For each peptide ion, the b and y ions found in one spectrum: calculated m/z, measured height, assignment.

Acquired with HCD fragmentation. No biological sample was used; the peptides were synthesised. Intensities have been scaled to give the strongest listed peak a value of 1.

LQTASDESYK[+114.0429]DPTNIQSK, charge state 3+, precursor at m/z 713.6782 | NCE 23
147.113;0.01 y1
234.145;0.02 y2
242.150;0.28 b2
343.198;0.05 b3
362.203;0.04 y3
394.219;0.09 y7^2
451.733;0.01 y8^2
475.287;0.03 y4
572.801;0.05 y9^2
589.330;0.01 y5
619.288;0.02 b10^2
654.333;0.04 y10^2
676.802;0.05 b11^2
697.849;0.02 y11^2
762.370;0.03 y12^2
787.431;0.20 y7
819.884;0.03 y13^2
863.400;0.13 y14^2
898.919;0.15 y15^2
902.458;0.13 y8
949.442;1.00 y16^2
953.445;0.02 b16^2
1013.472;0.04 y17^2
1144.596;0.03 y9
1352.596;0.02 b11

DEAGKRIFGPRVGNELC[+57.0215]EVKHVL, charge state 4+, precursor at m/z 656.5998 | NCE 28
132.102;0.07 y1
231.170;0.07 y2
245.077;0.07 b2
368.229;0.07 y3
442.737;0.07 y7^2
496.324;0.03 y4
542.950;0.21 b15^3
580.644;0.10 b16^3
656.356;1.00 y17^3
724.435;0.07 y6
749.400;0.03 b14^2
770.095;0.03 y20^3
770.416;0.03 b7
793.774;0.10 y21^3
798.410;0.14 b21^3
813.921;0.45 b15^2
831.432;0.10 b22^3
870.463;0.21 b16^2
884.466;0.10 y7
1015.000;0.03 b18^2
1128.581;0.07 b20^2

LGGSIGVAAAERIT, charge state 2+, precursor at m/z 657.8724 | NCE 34
120.066;0.02 y1
171.113;0.16 b2
228.134;0.16 b3
315.166;0.33 b4
389.251;0.11 y3
428.250;0.03 b5
485.272;0.02 b6
518.293;0.07 y4
584.340;0.04 b7
589.330;0.17 y5
598.343;0.02 b13^2
660.367;0.32 y6
731.405;0.71 y7
830.473;0.19 y8
887.495;1.00 y9
926.494;0.03 b11
1000.579;0.14 y10
1082.595;0.01 b12
1087.611;0.03 y11
1144.632;0.04 y12
1201.654;0.08 y13

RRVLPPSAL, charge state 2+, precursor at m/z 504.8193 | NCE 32
132.102;0.34 y1
203.139;0.26 y2
263.185;0.05 b4^2
311.711;0.40 b5^2
313.210;0.06 b2
360.237;0.38 b6^2
387.224;0.20 y4
403.753;0.61 b7^2
412.278;0.09 b3
439.272;0.65 b8^2
484.277;1.00 y5
525.362;0.31 b4
597.361;0.05 y6
622.415;0.05 b5
806.500;0.05 b7
877.537;0.05 b8

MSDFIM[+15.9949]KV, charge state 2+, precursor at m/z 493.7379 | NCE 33
118.086;0.32 y1
219.080;0.56 b2
246.181;0.80 y2
334.107;0.45 b3
393.217;1.00 y3
481.175;0.10 b4
506.301;0.42 y4
653.369;0.36 y5
768.396;0.42 y6
855.428;0.90 y7

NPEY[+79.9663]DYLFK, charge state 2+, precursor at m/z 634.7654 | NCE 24
147.113;0.09 y1
212.103;0.07 b2
294.181;0.13 y2
341.146;0.03 b3
407.265;0.05 y3
529.218;0.06 y7^2
570.329;0.05 y4
577.744;1.00 y8^2
685.356;0.05 y5
699.202;0.02 b5
862.266;0.02 b6
928.385;0.12 y6
975.350;0.03 b7
1057.428;0.10 y7
1122.418;0.02 b8
1154.481;0.02 y8

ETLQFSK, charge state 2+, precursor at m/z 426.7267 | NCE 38
147.113;0.61 y1
234.145;1.00 y2
311.682;0.02 y5^2
381.213;0.76 y3
509.272;0.23 y4
622.356;0.18 y5
723.404;0.02 y6

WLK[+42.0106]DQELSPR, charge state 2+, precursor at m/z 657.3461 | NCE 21
175.119;0.01 y1
272.172;0.80 y2
300.171;0.37 b2
301.169;0.01 y5^2
359.204;0.52 y3
470.276;0.40 b3
472.288;0.13 y4
507.764;0.43 y8^2
564.306;0.19 y9^2
585.303;0.09 b4
601.330;0.15 y5
713.362;0.04 b5
729.389;0.18 y6
842.404;0.07 b6
844.416;0.59 y7
955.488;0.21 b7
1014.521;1.00 y8
1042.520;0.10 b8
1127.605;0.12 y9

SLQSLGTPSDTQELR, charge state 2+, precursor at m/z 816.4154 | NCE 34
175.119;0.24 y1
201.123;0.17 b2
288.203;0.14 y2
329.182;0.15 b3
416.214;0.08 b4
417.246;0.02 y3
473.235;0.06 y8^2
545.304;0.02 y4
586.320;0.01 b6
646.352;0.35 y5
687.367;0.01 b7
761.379;0.05 y6
848.411;0.05 y7
945.464;1.00 y8
986.479;0.06 b10
1046.511;0.18 y9
1103.533;0.98 y10
1216.617;0.19 y11
1303.649;0.29 y12
1431.707;0.02 y13

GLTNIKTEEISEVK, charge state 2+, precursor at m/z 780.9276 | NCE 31
147.113;0.43 y1
171.113;0.21 b2
246.181;0.54 y2
272.160;0.15 b3
375.224;0.08 y3
386.203;0.29 b4
462.256;0.33 y4
493.761;0.04 b9^2
499.287;0.27 b5
531.787;0.12 y9^2
550.303;0.03 b10^2
575.340;0.14 y5
588.330;0.09 y10^2
593.819;0.07 b11^2
627.382;0.04 b6
645.351;0.22 y11^2
658.341;0.04 b12^2
695.875;0.72 y12^2
704.383;0.12 y6
728.430;0.09 b7
752.417;0.06 y13^2
833.425;0.18 y7
857.473;0.04 b8
934.473;0.74 y8
986.515;0.19 b9
1062.568;1.00 y9
1099.599;0.12 b10
1175.652;0.19 y10
1186.631;0.08 b11
1289.695;0.11 y11
1315.674;0.20 b12
1390.742;0.09 y12
1414.742;0.09 b13